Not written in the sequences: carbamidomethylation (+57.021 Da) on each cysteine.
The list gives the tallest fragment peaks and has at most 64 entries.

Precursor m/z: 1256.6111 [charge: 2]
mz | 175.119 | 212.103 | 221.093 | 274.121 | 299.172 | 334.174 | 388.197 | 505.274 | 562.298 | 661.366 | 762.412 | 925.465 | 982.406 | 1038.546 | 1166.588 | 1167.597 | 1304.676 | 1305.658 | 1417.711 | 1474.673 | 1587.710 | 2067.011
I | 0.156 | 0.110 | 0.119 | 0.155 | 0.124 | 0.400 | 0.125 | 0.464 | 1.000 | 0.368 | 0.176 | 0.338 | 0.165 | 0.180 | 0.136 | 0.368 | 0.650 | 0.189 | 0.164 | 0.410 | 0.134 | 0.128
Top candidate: YGIICMEDLIHEIYTVGPNFK, 99%
Mods: only the fixed ones | Monoisotopic mass: 2511.2178 Da | Backbone bonds with an ion: 11 of 20 | Protein match: Large ribosomal subunit protein uL30 (DPMN_069956, A0A9D3Z553) | Residues: 178-198 | Taxon: Dreissena polymorpha | Precursor neutral mass: 2511.208 Da | Residues the ladder does not order: Y1-G2, I4-D8, P18-K21
Matched peaks: y4 at 505.274, y5 at 562.298, y6 at 661.366, y7 at 762.412, y8 at 925.465, y9 at 1038.546, y10 at 1167.597, y11 at 1304.676, b2 at 221.093, b3 at 334.174, b8 at 982.406, b12 at 1474.673, y20-NH3²⁺ at 1166.588, internal-PN at 212.103, internal-IC at 274.121

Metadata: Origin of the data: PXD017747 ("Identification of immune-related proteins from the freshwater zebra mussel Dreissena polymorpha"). Source species: Dreissena polymorpha. Peptides were generated by digestion with trypsin. Instrument | Q Exactive HF.